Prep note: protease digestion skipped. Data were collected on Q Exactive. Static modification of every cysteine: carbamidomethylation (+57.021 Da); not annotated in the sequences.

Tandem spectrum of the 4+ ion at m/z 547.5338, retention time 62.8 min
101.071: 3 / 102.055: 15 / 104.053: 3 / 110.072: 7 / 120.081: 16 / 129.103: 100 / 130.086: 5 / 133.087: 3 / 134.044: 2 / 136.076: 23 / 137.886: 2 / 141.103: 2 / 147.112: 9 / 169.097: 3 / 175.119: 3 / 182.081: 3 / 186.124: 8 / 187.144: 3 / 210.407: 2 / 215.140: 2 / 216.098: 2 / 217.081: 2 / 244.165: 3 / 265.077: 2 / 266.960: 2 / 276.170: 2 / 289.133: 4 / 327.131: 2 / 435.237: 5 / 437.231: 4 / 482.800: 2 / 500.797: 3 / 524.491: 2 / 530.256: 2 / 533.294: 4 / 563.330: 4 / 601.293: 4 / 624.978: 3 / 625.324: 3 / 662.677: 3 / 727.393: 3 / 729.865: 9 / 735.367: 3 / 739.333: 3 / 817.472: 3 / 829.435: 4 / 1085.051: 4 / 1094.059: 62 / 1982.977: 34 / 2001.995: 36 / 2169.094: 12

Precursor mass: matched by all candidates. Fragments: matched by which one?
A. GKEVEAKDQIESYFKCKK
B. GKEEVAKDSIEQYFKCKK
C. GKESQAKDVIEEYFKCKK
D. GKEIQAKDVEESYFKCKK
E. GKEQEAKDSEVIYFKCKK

GKESQAKDVIEEYFKCKK (C).

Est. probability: 0.99
Fragment assignments: 129.103: y1-H2O | 1094.059: prec^2+ | 2001.995: y16 | 136.076: imm. Y | 120.081: imm. F | 102.055: imm. E | 729.865: y11^2+ | 147.112: y1 | 186.124: b2 | 435.237: y3 | 130.086: y1-NH3 | 829.435: y13^2+ | 601.293: b6 | 437.231: y6^2+ | 563.330: y4 | 101.071: imm. Q | 169.097: b2-NH3 | 624.978: y15^3+ | 530.256: b5